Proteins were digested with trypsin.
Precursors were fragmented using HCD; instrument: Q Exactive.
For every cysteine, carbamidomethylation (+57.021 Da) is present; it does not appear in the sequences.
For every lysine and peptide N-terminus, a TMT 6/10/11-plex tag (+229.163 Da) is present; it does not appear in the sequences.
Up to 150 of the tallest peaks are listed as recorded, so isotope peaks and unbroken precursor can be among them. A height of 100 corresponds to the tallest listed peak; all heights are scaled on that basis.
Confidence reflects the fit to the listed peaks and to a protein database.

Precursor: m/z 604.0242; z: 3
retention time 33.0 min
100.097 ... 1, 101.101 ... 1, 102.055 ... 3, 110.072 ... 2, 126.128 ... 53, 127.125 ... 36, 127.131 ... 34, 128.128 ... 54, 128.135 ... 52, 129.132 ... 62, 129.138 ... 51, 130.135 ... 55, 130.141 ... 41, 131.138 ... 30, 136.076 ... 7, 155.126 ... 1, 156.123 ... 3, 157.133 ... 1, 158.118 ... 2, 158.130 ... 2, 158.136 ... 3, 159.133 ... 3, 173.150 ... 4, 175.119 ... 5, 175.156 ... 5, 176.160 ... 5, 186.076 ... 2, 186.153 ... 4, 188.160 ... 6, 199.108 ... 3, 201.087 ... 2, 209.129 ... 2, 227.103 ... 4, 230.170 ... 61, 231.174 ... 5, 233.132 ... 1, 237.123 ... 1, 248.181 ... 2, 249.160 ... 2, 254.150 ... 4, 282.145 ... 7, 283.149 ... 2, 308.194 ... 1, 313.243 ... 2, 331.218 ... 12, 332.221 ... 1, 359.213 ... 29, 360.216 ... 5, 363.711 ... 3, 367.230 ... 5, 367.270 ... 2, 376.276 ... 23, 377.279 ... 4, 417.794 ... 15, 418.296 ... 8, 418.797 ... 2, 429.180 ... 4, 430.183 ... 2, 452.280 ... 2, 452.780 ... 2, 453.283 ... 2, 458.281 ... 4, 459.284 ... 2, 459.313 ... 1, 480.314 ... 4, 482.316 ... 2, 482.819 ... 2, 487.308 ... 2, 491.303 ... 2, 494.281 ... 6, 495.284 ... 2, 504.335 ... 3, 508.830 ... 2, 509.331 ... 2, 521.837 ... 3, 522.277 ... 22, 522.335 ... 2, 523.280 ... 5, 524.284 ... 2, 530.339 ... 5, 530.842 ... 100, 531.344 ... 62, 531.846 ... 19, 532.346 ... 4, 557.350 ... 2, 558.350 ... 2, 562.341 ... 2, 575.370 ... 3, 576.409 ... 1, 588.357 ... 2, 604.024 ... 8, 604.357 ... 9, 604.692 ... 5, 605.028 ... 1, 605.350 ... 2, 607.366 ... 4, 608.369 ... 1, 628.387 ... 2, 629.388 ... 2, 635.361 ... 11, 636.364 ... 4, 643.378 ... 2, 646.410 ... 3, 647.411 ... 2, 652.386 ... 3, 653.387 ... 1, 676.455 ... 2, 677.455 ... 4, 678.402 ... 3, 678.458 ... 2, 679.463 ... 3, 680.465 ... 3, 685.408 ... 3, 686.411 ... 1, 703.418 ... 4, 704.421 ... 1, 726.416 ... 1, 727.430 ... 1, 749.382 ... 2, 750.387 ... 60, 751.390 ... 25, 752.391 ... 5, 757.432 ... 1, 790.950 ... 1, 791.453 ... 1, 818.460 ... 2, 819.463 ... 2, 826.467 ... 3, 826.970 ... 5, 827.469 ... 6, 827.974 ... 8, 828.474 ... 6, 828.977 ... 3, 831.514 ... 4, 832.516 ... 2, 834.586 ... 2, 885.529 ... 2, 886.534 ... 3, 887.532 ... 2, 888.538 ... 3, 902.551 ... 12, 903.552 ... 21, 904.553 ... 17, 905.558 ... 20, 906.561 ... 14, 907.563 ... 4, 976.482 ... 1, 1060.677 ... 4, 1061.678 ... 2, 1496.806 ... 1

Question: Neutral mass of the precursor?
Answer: Applying (m/z − 1.00728) × 3 yields 1809.051 Da.

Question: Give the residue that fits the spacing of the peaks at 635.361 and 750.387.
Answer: Taking the difference yields 115.026, in agreement with aspartate (D), residue mass 115.027.

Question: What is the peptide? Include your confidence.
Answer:
1. EYIDPETKK	almost certain, 99%

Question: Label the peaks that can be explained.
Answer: 102.06 (immonium E) | 126.13 (reporter ion) | 127.13 (reporter ion) | 127.13 (reporter ion) | 128.13 (reporter ion) | 128.14 (reporter ion) | 129.13 (reporter ion) | 129.14 (reporter ion) | 130.14 (reporter ion) | 130.14 (reporter ion) | 131.14 (reporter ion) | 136.08 (immonium Y) | 199.11 (int. PE-CO) | 227.10 (int. PE) | 230.17 (intact tag) | 231.17 (intact tag isotope) | 331.22 (a1) | 332.22 (a1 isotope) | 359.21 (b1) | 360.22 (b1 isotope) | 367.27 (y2^2) | 376.28 (y1) | 377.28 (y1 isotope) | 417.79 (y3^2) | 418.30 (y3^2 isotope) | 418.80 (y3^2 2nd isotope) | 459.31 (int. TK) | 482.32 (y4^2) | 494.28 (a2) | 495.28 (a2 isotope) | 521.84 (y5-H2O^2) | 522.28 (b2) | 522.34 (y5-H2O^2 isotope) | 523.28 (b2 isotope) | 524.28 (b2 2nd isotope) | 530.84 (y5^2) | 531.34 (y5^2 isotope) | 531.85 (y5^2 2nd isotope) | 532.35 (y5^2 3rd isotope) | 588.36 (y6^2) | 604.02 (parent^3) | 604.36 (parent^3 isotope) | 604.69 (parent^3 2nd isotope) | 605.03 (parent^3 3rd isotope) | 607.37 (a3) | 608.37 (a3 isotope) | 635.36 (b3) | 636.36 (b3 isotope) | 685.41 (int. PETK) | 686.41 (int. PETK isotope) | 750.39 (b4) | 751.39 (b4 isotope) | 752.39 (b4 2nd isotope) | 834.59 (y3) | 976.48 (b6) | 1060.68 (y5) | 1061.68 (y5 isotope)

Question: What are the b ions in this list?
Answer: b1, b2, b3, b4 and b6.

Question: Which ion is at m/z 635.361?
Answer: m/z 635.361 = b3; the first 3 residues (EYI), charge 1+.

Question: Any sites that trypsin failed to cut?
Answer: 1, namely after K8.

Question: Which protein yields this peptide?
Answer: Casein kinase I isoform gamma-2 (Csnk1g2, Q8BVP5), residues 194 to 202 (other genes whose proteins hold it: 1).